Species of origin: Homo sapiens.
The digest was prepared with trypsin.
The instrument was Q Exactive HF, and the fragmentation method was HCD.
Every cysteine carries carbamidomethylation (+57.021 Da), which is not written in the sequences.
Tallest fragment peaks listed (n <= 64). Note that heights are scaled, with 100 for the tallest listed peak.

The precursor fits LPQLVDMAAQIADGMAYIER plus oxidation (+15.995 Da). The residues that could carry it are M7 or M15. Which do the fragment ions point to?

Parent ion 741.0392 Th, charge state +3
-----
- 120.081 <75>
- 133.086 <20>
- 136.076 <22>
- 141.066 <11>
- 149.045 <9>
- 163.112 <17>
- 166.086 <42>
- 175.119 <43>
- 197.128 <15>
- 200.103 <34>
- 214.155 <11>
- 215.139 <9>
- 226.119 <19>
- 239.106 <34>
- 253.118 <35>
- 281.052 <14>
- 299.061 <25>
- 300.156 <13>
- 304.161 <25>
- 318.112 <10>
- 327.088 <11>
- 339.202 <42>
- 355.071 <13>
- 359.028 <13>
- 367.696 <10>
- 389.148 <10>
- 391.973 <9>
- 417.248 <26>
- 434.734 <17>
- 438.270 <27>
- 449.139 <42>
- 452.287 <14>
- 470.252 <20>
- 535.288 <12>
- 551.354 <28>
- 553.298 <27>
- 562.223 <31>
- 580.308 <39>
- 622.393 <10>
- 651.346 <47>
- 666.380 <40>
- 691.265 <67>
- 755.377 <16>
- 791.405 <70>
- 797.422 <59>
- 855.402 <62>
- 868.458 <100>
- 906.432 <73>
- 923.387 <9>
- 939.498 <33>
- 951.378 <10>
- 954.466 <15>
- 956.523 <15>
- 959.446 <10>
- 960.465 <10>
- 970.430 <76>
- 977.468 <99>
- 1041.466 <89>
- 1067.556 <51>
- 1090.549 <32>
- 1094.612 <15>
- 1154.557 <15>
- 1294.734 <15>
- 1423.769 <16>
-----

Putting the modification on M15 matches b8 at 868.458, y8 at 970.430 and y9 at 1041.466; putting it on M7 does not. M15 bears the modification, and the peptide is LPQLVDMAAQIADGM(ox)AYIER.

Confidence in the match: almost certain
Fragment annotation: 868.458 b8 | 977.468 y9-CH4SO | 1041.466 y9 | 970.430 y8 | 906.432 y8-CH4SO | 791.405 y7-CH4SO | 855.402 y7 | 797.422 b7 | 1067.556 b10 | 651.346 y5 | 175.119 y1 | 339.202 b3 | 666.380 b6 | 580.308 y4 | 200.103 internal AQ | 939.498 b9 | 1090.549 y10-CH4SO | 551.354 b5 | 553.298 internal PQLVD | 438.270 internal PQLV | 417.248 y3 | 304.161 y2 | 136.076 Imm-Y | 226.119 internal PQ | 1154.557 y10 | 452.287 b4 | 300.156 internal IAD | 389.148 internal DMAA | 318.112 internal DMA